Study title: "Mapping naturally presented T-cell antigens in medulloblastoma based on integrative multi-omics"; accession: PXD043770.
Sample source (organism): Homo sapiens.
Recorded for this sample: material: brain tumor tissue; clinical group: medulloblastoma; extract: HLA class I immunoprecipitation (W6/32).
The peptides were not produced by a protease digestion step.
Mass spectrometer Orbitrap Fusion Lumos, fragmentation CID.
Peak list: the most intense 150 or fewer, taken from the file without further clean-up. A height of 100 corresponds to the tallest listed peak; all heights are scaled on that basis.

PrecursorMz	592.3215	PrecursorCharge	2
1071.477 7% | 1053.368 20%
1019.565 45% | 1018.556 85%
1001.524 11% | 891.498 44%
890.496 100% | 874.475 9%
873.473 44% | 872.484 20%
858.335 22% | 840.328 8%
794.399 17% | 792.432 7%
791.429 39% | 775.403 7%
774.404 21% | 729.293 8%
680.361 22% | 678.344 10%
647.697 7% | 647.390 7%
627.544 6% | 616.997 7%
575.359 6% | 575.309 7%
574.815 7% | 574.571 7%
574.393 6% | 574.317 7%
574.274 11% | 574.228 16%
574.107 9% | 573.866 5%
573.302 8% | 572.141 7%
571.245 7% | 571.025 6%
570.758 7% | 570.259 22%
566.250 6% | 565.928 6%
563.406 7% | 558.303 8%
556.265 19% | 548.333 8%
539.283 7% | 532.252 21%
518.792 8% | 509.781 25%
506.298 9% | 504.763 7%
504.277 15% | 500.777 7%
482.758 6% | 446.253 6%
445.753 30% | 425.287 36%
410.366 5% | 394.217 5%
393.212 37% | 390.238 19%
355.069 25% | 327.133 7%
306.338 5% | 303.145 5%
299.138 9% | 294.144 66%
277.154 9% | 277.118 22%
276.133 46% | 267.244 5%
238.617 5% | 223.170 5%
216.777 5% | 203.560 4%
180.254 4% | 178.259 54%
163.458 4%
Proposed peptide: IYLNSSLVQF (0.99)
Modified residues: none | Chemical formula: C56H86N12O16 | Calculated monoisotopic mass: 1182.6285 Da | Error: -0.0 ppm | Intensity explained: 56% | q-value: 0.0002 | Protein: Phosphatidylinositol 4-phosphate 3-kinase C2 domain-containing subunit alpha (PIK3C2A, O00443) | Order not fixed by the main ion series: I1-Y2
Peak assignments:
y(2)	294.144
y(3)	393.212
y(4)	506.298
y(6)	680.361
y(7)	794.399
b(2)	277.154
b(3)	390.238
b(4)	504.277
b(6)	678.344
b(7)	791.429
b(8)	890.496
b(9)	1018.556
y(2)-H2O	276.133
y(2)-NH3	277.118
b(5)-H2O	573.302
b(7)-NH3	774.404
b(8)-H2O	872.484
b(8)-NH3	873.473
b(9)-NH3	1001.524
y(3) 13C	394.217
b(7)-NH3 13C	775.403
b(7) 13C	792.432
b(8)-NH3 13C	874.475
b(8) 13C	891.498
b(9) 13C	1019.565